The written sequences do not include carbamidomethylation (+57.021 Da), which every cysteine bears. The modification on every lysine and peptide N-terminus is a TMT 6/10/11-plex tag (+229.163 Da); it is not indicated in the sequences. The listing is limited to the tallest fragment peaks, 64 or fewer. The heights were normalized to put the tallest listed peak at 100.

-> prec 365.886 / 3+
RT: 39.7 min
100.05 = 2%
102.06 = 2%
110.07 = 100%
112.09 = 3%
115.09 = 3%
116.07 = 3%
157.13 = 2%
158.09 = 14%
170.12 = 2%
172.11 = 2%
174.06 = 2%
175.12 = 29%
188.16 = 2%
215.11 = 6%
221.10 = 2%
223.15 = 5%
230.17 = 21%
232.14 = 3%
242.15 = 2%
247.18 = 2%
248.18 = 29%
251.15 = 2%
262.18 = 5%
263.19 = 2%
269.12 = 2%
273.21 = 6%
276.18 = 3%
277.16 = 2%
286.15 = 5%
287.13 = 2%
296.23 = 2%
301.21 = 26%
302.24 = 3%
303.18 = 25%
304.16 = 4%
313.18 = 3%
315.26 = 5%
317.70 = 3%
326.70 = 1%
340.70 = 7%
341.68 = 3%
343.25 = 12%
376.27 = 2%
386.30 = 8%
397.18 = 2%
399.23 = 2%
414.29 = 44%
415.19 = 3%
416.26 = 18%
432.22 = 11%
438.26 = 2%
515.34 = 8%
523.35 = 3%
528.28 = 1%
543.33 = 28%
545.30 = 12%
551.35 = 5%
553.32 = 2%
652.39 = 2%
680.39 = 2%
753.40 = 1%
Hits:
#1 IAEHIAGR [very high]
Modified residues: only the fixed ones; Molecular formula: C45[13C]4H83N14[15N]O13; Theoretical neutral mass: 1094.6399 Da; Share of listed intensity explained: 70%; Bonds covered: 7 of 7; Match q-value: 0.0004; Protein's organism: Mus musculus
Assignments:
100.05 = 2% ?
102.06 = 2% Imm-E
110.07 = 100% Imm-H
112.09 = 3% Imm-R-NH3
115.09 = 3% ?
116.07 = 3% ?
157.13 = 2% ?
158.09 = 14% y1-NH3
170.12 = 2% ?
172.11 = 2% ?
174.06 = 2% ?
175.12 = 29% y1
188.16 = 2% ?
215.11 = 6% y2-NH3
221.10 = 2% ?
223.15 = 5% HI-CO internal
230.17 = 21% intact tag
232.14 = 3% y2
242.15 = 2% IAG internal
247.18 = 2% ?
248.18 = 29% ?
251.15 = 2% HI internal
262.18 = 5% ?
263.19 = 2% ?
269.12 = 2% ?
273.21 = 6% ?
276.18 = 3% ?
277.16 = 2% y5++
286.15 = 5% y3-NH3
287.13 = 2% ?
296.23 = 2% ?
301.21 = 26% ?
302.24 = 3% ?
303.18 = 25% y3
304.16 = 4% ?
313.18 = 3% ?
315.26 = 5% a1
317.70 = 3% ?
326.70 = 1% ?
340.70 = 7% b4++
341.68 = 3% y6++
343.25 = 12% b1
376.27 = 2% ?
386.30 = 8% a2
397.18 = 2% ?
399.23 = 2% y4-NH3
414.29 = 44% b2
415.19 = 3% ?
416.26 = 18% y4
432.22 = 11% ?
438.26 = 2% ?
515.34 = 8% a3
523.35 = 3% ?
528.28 = 1% ?
543.33 = 28% b3
545.30 = 12% ?
551.35 = 5% ?
553.32 = 2% y5
652.39 = 2% a4
680.39 = 2% b4
753.40 = 1% y7

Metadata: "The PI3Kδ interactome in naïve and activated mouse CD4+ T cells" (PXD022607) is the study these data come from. The sample under study is from Mus musculus. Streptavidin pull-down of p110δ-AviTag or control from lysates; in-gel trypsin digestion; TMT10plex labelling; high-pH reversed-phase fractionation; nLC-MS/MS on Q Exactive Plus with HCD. Proteolytic enzyme: trypsin. Data were collected with HCD fragmentation on Q Exactive Plus.